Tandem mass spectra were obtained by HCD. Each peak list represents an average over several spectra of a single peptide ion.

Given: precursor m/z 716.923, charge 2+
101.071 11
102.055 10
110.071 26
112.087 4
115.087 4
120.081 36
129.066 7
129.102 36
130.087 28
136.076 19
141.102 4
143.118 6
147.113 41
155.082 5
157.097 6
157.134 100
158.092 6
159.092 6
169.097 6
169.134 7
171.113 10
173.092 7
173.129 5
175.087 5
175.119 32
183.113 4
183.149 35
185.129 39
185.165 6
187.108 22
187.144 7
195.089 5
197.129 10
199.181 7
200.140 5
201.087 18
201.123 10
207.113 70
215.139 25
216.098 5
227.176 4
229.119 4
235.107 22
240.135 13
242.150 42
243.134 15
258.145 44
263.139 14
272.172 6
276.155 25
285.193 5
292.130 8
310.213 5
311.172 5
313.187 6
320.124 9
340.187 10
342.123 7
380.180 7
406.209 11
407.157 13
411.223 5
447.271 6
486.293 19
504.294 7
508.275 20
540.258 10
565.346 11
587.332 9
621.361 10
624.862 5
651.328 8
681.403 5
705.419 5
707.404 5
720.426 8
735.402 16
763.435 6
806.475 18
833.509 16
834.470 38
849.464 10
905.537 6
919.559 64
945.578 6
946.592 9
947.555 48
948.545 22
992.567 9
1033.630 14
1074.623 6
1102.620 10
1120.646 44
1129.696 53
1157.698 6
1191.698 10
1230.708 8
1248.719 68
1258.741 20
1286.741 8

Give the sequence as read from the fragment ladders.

The precursor at m/z 716.923, charge 2+, has a neutral mass of 1431.831 Da.

y series, read from the C-terminus, starting from water plus a proton (19.018):
y1 147.113: +128.095 = K
y3 411.223: +264.110 = a mass that would fit T + Y
y4 508.275: +97.052 = P
y5 621.361: +113.086 = L/I
y6 720.426: +99.065 = V
y7 833.509: +113.083 = L/I
y8 946.592: +113.083 = L/I
y9 1033.630: +87.038 = S
y10 1120.646: +87.016 = S
y11 1191.698: +71.052 = A
y12 1248.719: +57.021 = G
Interval from the last y ion to the full peptide (MH+): 184.12 = a mass that would fit A + L/I

For the b series, read from the N-terminus and start from a proton (1.007):
b2 185.129: +184.122 = a mass that would fit A + L/I
b3 242.150: +57.021 = G
b4 313.187: +71.037 = A
b 1286.741: +973.554 = residues not identified by this step
Spacing between the final b ion and MH+ minus water: 128.09 = K

The steps fix (184.122 Da)GASSLLVLP(264.110 Da)K, where a mass stands for residues that they leave open. I and L are not distinguished.

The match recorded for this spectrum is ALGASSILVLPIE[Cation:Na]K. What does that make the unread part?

AL accounts for the 184.122 gap (calc. 184.121).
IE[Cation:Na] accounts for the 264.110 gap (calc. 264.109).
Peptide mass: 1431.831 Da (calculated).

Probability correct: 99%
Peak labels: [(147.113, "y1"), (411.223, "y3"), (508.275, "y4"), (621.361, "y5"), (720.426, "y6"), (833.509, "y7"), (946.592, "y8"), (1033.630, "y9"), (1120.646, "y10"), (1191.698, "y11"), (1248.719, "y12"), (624.862, "y12(2+)"), (681.403, "y13(2+)"), (185.129, "b2"), (242.150, "b3"), (313.187, "b4"), (1286.741, "b13"), (129.102, "y1-18"), (130.087, "y1-17"), (1230.708, "y12-18"), (157.134, "a2"), (285.193, "a4"), (1258.741, "a13"), (216.098, "int. GAS"), (310.213, "int. VLP")]